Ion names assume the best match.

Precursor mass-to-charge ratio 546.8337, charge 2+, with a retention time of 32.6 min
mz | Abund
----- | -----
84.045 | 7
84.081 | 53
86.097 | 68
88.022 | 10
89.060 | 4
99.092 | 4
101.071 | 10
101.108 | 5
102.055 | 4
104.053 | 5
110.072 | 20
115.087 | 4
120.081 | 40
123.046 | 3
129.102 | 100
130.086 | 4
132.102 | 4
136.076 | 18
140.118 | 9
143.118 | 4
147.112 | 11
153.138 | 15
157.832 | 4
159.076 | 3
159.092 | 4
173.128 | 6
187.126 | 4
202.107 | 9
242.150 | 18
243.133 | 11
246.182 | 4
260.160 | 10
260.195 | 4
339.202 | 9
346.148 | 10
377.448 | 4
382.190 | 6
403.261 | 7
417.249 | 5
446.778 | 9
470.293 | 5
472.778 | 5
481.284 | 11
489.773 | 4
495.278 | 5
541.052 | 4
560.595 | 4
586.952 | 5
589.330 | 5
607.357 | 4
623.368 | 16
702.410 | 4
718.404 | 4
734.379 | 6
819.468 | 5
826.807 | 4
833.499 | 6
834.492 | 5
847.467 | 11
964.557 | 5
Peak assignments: 84.045 [imm. Q-NH3]; 84.081 [imm. K-NH3]; 86.097 [imm. L/I]; 101.071 [imm. Q]; 101.108 [a1]; 104.053 [imm. M]; 110.072 [imm. H]; 132.102 [y1]; 242.150 [y2-H2O]; 243.133 [y2-NH3]; 260.160 [y2]; 339.202 [int. PLQ]; 382.190 [int. MIH]; 417.249 [b7 2+]; 470.293 [y4]; 472.778 [b8-NH3 2+]; 481.284 [b8 2+]; 607.357 [y5]; 623.368 [b5]; 702.410 [b6-H2O]; 833.499 [b7]; 964.557 [y8]
Top candidate: KLMIHPLQI
Confidence: secure
PTMs: none
Error: +0.3 ppm
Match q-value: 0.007
Protein match: E3 ubiquitin-protein ligase UBR3 (UBR3, Q6ZT12)
Protein's organism: Homo sapiens
Precursor neutral mass: 1091.653 Da

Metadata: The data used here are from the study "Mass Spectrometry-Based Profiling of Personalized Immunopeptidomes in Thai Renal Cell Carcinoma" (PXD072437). The sample was prepared from Homo sapiens. Conditions of this sample: material: kidney tumour tissue; clinical group: renal cell carcinoma; extract: HLA class I immunopeptides (W6/32 immunoprecipitation); fraction: 6. Digestion protocol: none (no protease). Spectra were acquired on Q Exactive HF.